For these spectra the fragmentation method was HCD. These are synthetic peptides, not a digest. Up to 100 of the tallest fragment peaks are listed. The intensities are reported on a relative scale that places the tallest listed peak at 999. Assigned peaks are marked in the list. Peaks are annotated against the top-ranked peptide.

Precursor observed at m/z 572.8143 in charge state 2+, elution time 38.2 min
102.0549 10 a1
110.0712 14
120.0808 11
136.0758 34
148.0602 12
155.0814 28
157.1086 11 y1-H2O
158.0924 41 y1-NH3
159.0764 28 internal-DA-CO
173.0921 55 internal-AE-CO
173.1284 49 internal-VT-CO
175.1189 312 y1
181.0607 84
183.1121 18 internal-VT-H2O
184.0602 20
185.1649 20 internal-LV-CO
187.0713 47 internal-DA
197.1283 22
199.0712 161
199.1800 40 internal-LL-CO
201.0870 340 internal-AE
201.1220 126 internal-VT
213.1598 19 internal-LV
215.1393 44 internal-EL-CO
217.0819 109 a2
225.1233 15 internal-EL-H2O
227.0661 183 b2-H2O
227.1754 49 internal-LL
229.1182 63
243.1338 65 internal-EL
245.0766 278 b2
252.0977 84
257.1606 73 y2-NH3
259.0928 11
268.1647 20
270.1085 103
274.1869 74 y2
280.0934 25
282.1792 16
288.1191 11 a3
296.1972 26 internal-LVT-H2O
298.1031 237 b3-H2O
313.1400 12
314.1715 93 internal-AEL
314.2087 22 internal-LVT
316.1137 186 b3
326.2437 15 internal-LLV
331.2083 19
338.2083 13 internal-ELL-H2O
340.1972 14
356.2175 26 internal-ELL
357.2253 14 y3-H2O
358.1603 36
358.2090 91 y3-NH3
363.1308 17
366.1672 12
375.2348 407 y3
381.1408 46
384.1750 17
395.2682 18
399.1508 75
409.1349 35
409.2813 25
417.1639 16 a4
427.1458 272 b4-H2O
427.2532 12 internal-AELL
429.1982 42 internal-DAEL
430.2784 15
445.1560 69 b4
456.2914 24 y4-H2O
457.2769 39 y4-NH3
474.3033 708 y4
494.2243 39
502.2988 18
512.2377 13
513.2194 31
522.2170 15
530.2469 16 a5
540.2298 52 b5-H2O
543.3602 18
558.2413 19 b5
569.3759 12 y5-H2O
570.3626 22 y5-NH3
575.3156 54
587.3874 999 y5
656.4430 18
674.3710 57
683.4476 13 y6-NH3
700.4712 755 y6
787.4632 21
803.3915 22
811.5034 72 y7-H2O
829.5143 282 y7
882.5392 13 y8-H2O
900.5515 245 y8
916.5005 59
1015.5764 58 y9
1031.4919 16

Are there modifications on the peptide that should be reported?
None.

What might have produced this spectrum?
EDAELLVTVR
Estimated probability: 0.99
Other possibilities: none

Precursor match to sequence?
+0.4 ppm, based on a calculated m/z of 572.8141.